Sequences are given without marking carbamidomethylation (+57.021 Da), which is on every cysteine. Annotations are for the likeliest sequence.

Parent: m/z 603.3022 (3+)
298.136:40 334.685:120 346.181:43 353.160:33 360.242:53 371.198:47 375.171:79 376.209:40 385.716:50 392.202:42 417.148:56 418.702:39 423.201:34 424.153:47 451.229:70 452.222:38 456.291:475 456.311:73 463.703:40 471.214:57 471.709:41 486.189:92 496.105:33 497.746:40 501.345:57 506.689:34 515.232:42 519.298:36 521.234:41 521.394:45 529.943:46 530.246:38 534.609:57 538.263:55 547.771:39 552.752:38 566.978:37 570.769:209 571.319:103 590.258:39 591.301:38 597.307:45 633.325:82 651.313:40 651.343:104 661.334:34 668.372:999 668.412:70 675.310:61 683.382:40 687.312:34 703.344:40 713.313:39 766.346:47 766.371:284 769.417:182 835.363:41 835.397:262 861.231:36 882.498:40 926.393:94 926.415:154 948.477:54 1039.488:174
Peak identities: 456.291 (y4); 571.319 (y5 +D); 668.372 (y6 +P); 334.685 (y6++); 769.417 (y7 +T); 882.498 (y8 +L); 451.229 (b4); 538.263 (b5 +S); 651.343 (b6 +L); 766.371 (b7 +D); 926.393 (b8 +C); 463.703 (b8++); 1039.488 (b9 +L); 570.769 (b10++ +T); 376.209 (y7-H2O++); 633.325 (b6-H2O); 597.307 (parent-H2O+++); 375.171 (internal CLT)
Possible identities:
1. VHDVSLDCLTPDPALR: 0.99
PTMs: only the fixed ones
Formula: C77H126N22O26S
Calculated mass: 1806.8934 Da
Mass error: -4.8 ppm
Matched intensity: 57%
Species: Caulobacter vibrioides
Residues whose order the peaks leave open: V1-V4, P13-R16

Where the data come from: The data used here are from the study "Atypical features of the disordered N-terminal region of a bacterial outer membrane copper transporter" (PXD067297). This one is from Caulobacter vibrioides NA1000. Experimental condition: strain: NA1000; medium: PYE. Peptides were generated by digestion with trypsin. Spectra from timsTOF Pro.